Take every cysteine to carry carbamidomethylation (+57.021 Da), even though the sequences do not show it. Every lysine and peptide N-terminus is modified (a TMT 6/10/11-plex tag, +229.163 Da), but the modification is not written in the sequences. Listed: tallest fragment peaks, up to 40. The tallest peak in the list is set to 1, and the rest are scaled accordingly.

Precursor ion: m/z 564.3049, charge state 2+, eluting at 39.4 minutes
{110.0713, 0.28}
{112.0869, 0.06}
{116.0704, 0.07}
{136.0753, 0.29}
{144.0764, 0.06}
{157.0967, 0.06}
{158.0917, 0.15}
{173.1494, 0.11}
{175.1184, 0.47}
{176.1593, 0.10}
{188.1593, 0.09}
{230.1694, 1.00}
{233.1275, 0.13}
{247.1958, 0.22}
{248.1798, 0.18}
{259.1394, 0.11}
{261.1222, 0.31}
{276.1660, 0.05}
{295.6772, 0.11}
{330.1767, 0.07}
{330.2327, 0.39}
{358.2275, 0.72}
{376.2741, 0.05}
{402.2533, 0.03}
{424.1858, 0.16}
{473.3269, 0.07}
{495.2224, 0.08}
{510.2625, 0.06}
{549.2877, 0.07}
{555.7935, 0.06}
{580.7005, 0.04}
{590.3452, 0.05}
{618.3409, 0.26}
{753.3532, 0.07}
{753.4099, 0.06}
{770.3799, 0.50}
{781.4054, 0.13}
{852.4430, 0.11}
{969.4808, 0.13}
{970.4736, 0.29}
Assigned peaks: 175.1184 (y1); 276.1660 (y2); 510.2625 (y4); 770.3799 (y6); 358.2275 (b1); 618.3409 (b3); 781.4054 (b4); 852.4430 (b5); 158.0917 (y1-17); 259.1394 (y2-17); 330.1767 (y3-17); 753.3532 (y6-17); 330.2327 (a1); 590.3452 (a3); 753.4099 (a4); 555.7935 (prec-17^2+); 233.1275 (PY-28 internal); 261.1222 (PY internal); 424.1858 (PYY internal); 495.2224 (PYYA internal); 112.0869 (immonium R-17); 136.0753 (immonium Y); 230.1694 (tag ion)
Candidate: QPYYATR 99%
Modifications: only the fixed ones
Molecular formula: C49[13C]4H79N12[15N]O14
Monoisotopic mass: 1126.5974 Da
Cleavages seen: 5 of 6
Protein: Tyrosine-protein phosphatase non-receptor type 6 (Ptpn6, P29351)
Species: Mus musculus
Precursor neutral mass: 1126.595 Da
Order not fixed by the main ion series: P2-Y3

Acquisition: The sample under study is from Mus musculus. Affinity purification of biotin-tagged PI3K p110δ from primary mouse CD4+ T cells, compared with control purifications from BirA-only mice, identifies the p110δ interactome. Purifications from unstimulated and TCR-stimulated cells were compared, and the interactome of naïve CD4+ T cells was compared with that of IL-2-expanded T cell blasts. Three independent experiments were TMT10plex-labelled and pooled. Sample details: material: CD4+ T cell blasts; extract: streptavidin affinity purification; mixed: p110δ-AviTag vs control pull-down, unstimulated vs TCR-stimulated. Digestion protease: trypsin. Precursors were fragmented using HCD; instrument: Q Exactive Plus.